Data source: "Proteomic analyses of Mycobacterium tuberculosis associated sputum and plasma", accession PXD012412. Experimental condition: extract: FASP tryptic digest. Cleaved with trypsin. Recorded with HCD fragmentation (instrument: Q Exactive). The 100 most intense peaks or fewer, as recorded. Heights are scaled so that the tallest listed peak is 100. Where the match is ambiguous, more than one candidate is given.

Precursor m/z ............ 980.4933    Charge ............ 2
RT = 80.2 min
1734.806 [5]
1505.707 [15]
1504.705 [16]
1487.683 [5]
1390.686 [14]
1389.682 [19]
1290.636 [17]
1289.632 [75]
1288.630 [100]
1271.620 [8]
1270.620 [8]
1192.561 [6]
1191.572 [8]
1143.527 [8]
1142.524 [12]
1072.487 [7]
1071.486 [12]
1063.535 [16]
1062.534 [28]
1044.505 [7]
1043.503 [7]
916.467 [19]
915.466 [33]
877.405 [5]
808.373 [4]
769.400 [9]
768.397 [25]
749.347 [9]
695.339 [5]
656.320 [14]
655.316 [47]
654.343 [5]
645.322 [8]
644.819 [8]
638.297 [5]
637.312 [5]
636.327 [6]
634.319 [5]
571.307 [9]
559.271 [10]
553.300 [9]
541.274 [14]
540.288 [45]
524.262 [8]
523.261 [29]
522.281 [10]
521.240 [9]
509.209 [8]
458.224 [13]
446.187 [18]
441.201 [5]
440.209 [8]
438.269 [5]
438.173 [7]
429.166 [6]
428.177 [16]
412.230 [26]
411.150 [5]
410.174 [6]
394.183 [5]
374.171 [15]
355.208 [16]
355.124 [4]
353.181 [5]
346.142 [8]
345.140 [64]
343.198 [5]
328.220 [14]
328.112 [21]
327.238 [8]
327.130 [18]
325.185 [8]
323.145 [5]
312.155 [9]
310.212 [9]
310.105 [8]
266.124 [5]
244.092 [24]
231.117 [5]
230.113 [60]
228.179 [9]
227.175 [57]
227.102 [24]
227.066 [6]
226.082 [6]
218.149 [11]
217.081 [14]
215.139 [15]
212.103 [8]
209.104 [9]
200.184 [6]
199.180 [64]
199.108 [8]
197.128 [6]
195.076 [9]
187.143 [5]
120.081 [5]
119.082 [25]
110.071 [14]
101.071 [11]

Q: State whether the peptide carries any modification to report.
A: No, none to report.

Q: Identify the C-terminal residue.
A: It is lysine (K).

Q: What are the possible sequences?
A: ILTQDTPEFFIDQGHAK, very strong, 99%

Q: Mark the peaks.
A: 101.07 imm Q, 110.07 imm H, 120.08 imm F, 187.14 LT-CO internal, 197.13 LT-H2O internal, 199.11 TP internal, 199.18 a2, 200.18 a2 M+1, 209.10 HA internal, 212.10 TQ-H2O internal, 215.14 LT internal, 217.08 DT internal, 218.15 y2, 227.10 PE internal, 227.18 b2, 228.18 b2 M+1, 230.11 TQ internal, 231.12 TQ internal M+1, 244.09 QD internal, 266.12 GHA internal, 310.21 b3-H2O, 323.15 QGH internal, 325.19 LTQ-H2O internal, 327.13 TQD-H2O internal, 328.22 b3, 343.20 LTQ internal, 345.14 TQD internal, 346.14 TQD internal M+1, 355.21 y3, 374.17 PEF internal, 394.18 QGHA internal, 412.23 y4, 438.17 DQGH internal, 438.27 b4-H2O, 446.19 TQDT internal, 458.22 LTQD internal, 521.24 PEFF internal, 523.26 y5-NH3, 524.26 y5-NH3 M+1, 540.29 y5, 553.30 b5-H2O, 571.31 b5, 634.32 PEFFI internal, 644.82 y11++, 645.32 y11++ M+1, 654.34 b6-H2O, 655.32 y6, 656.32 y6 M+1, 695.34 y12++, 749.35 PEFFID internal, 768.40 y7, 769.40 y7 M+1, 808.37 y14-NH3++, 915.47 y8, 916.47 y8 M+1, 1062.53 y9, 1063.54 y9 M+1, 1191.57 y10, 1270.62 y11-H2O, 1271.62 y11-H2O M+1, 1288.63 y11, 1289.63 y11 M+1, 1290.64 y11 M+2, 1389.68 y12, 1390.69 y12 M+1, 1487.68 y13-NH3, 1504.71 y13, 1505.71 y13 M+1

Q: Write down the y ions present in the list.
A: y2, y3, y4, y5, y6, y7, y8, y9, y10, y11, y12 and y13.

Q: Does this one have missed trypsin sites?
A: Missed sites: 0.

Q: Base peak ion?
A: The peak at m/z 1288.630 is y11: the last 11 residues (PEFFIDQGHAK), charge 1+.